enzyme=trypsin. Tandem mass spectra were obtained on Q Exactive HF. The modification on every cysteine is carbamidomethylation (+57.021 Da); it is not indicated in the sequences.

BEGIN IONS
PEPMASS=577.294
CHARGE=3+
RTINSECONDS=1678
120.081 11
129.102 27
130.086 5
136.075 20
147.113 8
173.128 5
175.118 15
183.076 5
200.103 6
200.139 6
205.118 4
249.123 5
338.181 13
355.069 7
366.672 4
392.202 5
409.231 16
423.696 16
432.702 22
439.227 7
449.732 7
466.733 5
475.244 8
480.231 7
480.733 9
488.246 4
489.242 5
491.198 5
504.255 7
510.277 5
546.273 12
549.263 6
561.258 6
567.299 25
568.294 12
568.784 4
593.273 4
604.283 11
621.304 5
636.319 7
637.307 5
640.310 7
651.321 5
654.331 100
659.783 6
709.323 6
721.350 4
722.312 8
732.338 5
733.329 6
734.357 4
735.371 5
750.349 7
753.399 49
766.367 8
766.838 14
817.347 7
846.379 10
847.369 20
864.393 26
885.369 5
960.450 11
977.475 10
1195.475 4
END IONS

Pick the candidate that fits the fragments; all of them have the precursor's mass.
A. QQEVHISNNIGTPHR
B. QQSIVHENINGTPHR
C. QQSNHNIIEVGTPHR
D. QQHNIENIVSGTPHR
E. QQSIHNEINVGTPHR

D - QQHNIENIVSGTPHR. Match counts for b and y ions: 6 for A, 5 for B, 5 for C, 13 for D and 6 for E.

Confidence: confident, 99%
Fragment assignments: y6 654.331; y7 753.399; b7 864.393; y5 567.299; b7 2+ 432.702; b7-NH3 847.369; y3 409.231; b7-H2O 2+ 423.696; y1 175.118; b5-NH3 604.283; b8-NH3 960.450; b8 977.475; b7-H2O 846.379; b8-NH3 2+ 480.733; b6 750.349; y6-H2O 636.319; b8-H2O 2+ 480.231; b6-NH3 733.329; y3-NH3 392.202; b8 2+ 489.242; y6-NH3 637.307; b4-NH3 491.198; b5 621.304; b6-H2O 732.338; y4 510.277; y3 2+ 205.118; b6-H2O 2+ 366.672